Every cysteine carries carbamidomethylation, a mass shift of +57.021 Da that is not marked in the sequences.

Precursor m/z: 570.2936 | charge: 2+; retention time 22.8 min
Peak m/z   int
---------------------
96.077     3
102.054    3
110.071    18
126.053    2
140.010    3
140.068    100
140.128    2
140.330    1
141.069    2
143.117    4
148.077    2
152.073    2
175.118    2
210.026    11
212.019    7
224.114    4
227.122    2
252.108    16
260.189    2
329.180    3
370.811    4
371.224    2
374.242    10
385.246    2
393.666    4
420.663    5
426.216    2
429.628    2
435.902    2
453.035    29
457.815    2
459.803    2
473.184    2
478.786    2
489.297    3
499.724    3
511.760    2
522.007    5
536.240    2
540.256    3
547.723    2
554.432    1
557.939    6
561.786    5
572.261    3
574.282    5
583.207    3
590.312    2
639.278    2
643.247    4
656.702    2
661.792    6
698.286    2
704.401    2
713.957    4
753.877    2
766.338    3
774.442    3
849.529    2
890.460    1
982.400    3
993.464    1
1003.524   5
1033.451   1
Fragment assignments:
y4: 374.242
y6 +TD: 590.312
y8 +AL: 774.442
b2 +HN: 252.108
b7: 766.338
b10 +GGL: 993.464
a2: 224.114
precursor-NH3++: 561.786
imm. H: 110.071
Assignment: HNNALTDGGLK [99%]
PTMs: none
Monoisotopic mass: 1138.5731 Da
Precursor error: -0.4 ppm
Bonds covered: 5 of 10
From protein: Uncharacterized protein (HFX_0892, I3R303)
Location: 236-246

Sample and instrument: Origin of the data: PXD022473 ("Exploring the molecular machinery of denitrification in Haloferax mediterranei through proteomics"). Material from Haloferax mediterranei ATCC 33500 was analysed. The sample: strain: R-4 (ATCC 33500); material: membrane fraction (detergent micelles); genotype: wild type; treatment: anaerobic with 50 mM nitrate (denitrifying); time: 6 days anaerobic incubation; medium: 20% salt water with 0.5% yeast extract; extract: Triton X-100 solubilised membrane proteins; method: reversed-phase peptide LC, positive ESI QTOF, Auto MS/MS. Protease used: trypsin. The method of fragmentation was CID.